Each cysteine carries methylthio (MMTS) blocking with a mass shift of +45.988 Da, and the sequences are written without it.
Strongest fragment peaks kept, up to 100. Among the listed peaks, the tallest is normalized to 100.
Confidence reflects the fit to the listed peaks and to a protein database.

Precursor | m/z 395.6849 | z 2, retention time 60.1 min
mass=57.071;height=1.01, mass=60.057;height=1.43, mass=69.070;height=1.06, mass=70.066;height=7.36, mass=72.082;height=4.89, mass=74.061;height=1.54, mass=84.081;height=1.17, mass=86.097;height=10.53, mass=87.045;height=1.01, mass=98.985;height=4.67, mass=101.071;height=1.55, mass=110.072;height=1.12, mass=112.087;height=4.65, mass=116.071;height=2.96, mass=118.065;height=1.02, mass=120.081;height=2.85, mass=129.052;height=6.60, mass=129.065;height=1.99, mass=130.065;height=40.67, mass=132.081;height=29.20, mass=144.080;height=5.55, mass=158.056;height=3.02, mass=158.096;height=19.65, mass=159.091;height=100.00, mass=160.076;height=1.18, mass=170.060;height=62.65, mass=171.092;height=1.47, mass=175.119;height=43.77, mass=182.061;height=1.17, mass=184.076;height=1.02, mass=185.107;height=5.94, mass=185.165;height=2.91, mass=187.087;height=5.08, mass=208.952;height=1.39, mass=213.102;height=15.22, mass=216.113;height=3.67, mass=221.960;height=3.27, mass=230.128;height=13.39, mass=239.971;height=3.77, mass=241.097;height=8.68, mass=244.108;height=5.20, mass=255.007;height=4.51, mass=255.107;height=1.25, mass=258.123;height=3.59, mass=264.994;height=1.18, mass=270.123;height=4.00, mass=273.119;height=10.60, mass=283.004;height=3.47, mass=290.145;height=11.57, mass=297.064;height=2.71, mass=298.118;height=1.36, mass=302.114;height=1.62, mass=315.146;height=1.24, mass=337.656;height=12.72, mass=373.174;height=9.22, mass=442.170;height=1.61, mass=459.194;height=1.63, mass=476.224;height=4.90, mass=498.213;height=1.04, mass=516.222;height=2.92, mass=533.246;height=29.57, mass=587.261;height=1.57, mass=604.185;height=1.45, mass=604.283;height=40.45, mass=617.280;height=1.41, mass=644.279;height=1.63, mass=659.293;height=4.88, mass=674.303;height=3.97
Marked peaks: nothing assigned
Assignment: none found
Precursor neutral mass: 789.355 Da

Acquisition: Species of origin: Homo sapiens. Nuclear extracts immunopurified with anti-BRD4 or IgG resin; on-bead Lys-C/glycine protease digest, reduction, alkylation, trypsin digestion; nanoLC (UltiMate 3000 RSLC) Q Exactive, data-dependent top-12 HCD. Conditions of this sample: material: nuclear extract of leukemia cells; extract: BRD4 immunopurification, on-bead digest. Proteins were digested with trypsin. The fragmentation method was HCD, and the measurements were made on Q Exactive.